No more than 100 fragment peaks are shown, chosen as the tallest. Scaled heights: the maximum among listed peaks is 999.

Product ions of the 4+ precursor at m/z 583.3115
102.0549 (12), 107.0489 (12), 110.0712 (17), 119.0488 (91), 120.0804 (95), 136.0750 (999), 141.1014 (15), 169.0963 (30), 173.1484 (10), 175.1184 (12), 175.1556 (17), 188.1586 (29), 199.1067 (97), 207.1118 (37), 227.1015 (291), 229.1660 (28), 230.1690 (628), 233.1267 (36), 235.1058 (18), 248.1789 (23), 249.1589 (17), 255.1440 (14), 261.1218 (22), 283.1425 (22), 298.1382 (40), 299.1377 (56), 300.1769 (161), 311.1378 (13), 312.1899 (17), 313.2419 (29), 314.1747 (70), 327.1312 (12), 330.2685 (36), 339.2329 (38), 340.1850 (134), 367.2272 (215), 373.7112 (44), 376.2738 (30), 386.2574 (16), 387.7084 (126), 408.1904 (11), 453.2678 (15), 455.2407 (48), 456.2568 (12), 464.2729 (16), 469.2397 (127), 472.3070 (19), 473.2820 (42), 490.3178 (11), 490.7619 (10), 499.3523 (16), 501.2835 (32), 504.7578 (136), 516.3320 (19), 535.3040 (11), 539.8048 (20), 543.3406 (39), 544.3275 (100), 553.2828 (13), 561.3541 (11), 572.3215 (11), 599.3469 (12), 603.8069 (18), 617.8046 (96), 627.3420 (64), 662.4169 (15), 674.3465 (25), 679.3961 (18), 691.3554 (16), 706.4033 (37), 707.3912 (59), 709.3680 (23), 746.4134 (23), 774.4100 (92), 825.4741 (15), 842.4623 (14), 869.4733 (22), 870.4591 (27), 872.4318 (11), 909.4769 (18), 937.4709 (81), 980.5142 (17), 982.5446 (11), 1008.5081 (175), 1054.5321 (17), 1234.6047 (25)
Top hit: no peptide assigned
Measured neutral mass: 2329.217 Da

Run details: Sample: Bos taurus. The sample: material: serum. Cleaved with trypsin. MS used: Q Exactive.